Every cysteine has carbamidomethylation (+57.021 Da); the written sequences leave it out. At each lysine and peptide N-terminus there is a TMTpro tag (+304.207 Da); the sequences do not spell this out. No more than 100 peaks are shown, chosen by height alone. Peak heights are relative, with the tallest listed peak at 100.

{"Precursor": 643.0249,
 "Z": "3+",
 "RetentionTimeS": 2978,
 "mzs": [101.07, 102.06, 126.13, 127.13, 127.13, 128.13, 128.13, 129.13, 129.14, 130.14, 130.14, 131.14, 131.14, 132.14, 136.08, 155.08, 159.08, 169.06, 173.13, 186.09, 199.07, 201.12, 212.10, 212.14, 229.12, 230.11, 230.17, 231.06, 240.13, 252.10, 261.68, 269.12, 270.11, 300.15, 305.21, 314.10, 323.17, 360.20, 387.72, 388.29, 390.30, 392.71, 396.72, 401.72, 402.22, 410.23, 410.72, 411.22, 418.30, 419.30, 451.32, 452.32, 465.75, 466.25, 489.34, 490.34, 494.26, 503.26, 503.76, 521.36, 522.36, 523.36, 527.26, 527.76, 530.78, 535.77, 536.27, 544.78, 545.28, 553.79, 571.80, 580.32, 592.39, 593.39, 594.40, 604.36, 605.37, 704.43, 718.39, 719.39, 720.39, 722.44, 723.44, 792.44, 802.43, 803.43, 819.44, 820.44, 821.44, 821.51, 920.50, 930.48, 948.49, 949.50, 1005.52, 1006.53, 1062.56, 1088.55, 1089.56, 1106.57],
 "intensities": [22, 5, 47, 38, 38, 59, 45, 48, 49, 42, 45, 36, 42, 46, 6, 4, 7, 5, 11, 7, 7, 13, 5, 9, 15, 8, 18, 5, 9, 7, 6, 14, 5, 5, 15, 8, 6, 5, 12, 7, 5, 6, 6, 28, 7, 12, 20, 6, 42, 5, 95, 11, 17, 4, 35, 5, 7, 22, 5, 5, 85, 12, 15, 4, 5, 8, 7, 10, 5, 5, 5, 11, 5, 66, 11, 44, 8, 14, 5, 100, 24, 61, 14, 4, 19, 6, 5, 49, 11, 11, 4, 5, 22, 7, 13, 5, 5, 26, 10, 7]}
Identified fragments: 451.32 [y1 +K], 522.36 [y2 +A], 261.68 [y2^2+], 593.39 [y3 +A], 722.44 [y4 +E], 821.51 [y5 +V], 418.30 [b1 +L], 489.34 [b2 +A], 604.36 [b3 +D], 719.39 [b4 +D], 820.44 [b5 +T], 948.49 [b6 +Q], 1005.52 [b7 +G], 1106.57 [b8 +T], 704.43 [y4-H2O], 802.43 [b5-H2O], 930.48 [b6-H2O], 1088.55 [b8-H2O], 390.30 [a1], 792.44 [a5], 920.50 [a6], 159.08 [int(GT)], 173.13 [int(TV-CO)], 186.09 [int(QG)], 201.12 [int(TV)], 212.10 [int(TQ-H2O)], 229.12 [int(VE)], 230.11 [int(TQ)], 231.06 [int(DD)], 300.15 [int(VEA)], 101.07 [Imm-Q], 102.06 [Imm-E], 305.21 [intact tag], 126.13 [reporter ion], 127.13 [reporter ion], 127.13 [reporter ion], 128.13 [reporter ion], 128.13 [reporter ion], 129.13 [reporter ion], 129.14 [reporter ion], 130.14 [reporter ion], 130.14 [reporter ion], 131.14 [reporter ion], 131.14 [reporter ion], 132.14 [reporter ion], 419.30 [b1 iso1], 452.32 [y1 iso1], 490.34 [b2 iso1], 523.36 [y2 iso1], 594.40 [y3 iso1], 605.37 [b3 iso1], 720.39 [b4 iso1], 723.44 [y4 iso1], 803.43 [b5-H2O iso1], 821.44 [b5 iso1], 949.50 [b6 iso1], 1089.56 [b8-H2O iso1]
First choice: LADDTQGTVEAAK - confident, 99%
Mods: only the fixed ones | Elemental formula: C70[13C]14H141N17[15N]4O29 | Mass error: -1.4 ppm | Matched intensity: 80% | Bonds covered: 12 of 12 | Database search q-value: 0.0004 | Order not fixed by the main ion series: none

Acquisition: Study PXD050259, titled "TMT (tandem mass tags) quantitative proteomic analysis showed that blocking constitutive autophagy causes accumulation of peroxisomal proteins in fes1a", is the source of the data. This one is from Arabidopsis thaliana. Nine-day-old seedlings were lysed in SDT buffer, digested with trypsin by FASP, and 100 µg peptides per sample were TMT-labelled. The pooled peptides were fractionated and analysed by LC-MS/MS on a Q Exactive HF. Conditions of this sample: material: seedlings; medium: MS solid medium. The proteins underwent trypsin digestion. Spectra from Q Exactive HF, fragmentation method HCD.